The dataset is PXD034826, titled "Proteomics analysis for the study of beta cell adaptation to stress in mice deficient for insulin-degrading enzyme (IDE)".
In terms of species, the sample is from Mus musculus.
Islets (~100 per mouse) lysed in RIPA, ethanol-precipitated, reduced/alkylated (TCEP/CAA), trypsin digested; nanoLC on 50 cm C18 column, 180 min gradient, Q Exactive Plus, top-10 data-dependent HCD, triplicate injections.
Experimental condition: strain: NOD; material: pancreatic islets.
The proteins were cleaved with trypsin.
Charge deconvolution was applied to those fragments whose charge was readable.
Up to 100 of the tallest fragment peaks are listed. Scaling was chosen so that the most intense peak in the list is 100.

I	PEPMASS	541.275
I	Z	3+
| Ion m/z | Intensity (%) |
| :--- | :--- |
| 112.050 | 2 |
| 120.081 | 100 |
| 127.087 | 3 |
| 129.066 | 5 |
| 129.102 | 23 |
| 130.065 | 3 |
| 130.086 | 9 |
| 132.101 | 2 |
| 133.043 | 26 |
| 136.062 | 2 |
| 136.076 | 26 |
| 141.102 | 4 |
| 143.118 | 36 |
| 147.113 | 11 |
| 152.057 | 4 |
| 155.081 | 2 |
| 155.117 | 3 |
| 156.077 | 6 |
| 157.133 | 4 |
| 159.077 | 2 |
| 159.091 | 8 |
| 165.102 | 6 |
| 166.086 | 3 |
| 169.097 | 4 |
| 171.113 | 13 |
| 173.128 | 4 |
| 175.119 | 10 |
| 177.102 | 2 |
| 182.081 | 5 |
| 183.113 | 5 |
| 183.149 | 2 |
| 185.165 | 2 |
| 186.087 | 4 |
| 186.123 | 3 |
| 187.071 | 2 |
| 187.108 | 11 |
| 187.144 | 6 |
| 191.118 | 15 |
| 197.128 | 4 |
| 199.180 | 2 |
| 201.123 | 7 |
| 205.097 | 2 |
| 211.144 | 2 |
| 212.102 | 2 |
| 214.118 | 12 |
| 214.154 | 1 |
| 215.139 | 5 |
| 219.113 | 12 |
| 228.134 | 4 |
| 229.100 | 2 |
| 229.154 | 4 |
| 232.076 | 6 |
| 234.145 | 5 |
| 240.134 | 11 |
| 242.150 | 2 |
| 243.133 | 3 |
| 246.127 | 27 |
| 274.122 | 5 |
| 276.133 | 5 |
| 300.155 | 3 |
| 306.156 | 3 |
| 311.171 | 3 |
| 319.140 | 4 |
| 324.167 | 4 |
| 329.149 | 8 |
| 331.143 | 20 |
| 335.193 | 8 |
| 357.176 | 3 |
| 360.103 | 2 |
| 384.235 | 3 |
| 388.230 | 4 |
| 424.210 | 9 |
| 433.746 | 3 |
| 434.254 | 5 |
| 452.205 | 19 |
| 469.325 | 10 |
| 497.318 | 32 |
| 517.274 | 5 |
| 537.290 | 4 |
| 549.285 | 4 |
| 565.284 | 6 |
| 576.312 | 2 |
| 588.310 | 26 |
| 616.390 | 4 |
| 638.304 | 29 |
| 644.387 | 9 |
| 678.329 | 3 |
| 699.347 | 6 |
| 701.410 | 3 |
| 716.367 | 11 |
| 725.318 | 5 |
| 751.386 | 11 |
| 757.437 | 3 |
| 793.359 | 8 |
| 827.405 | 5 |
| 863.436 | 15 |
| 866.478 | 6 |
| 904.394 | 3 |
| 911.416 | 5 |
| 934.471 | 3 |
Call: [+57.0215]-RIGIFGQDEDVTSK, 70% or none of these, 30%
Neutral mass: 1620.803 Da
Peak annotations:
- 120.081: F immonium
- 497.318: b_4
- 129.102: y_1-H2O
- 452.205: y_8-H2O++
- 147.113: y_1
- 469.325: a_4
- 644.387: b_5
- 130.086: y_1-NH3
- 335.193: y_3
- 793.359: y_7
- 234.145: y_2
- 549.285: y_5
- 616.390: a_5
- 701.410: b_6
- 384.235: b_3
- 678.329: y_6
- 904.394: y_8-NH3
- 360.103: int DED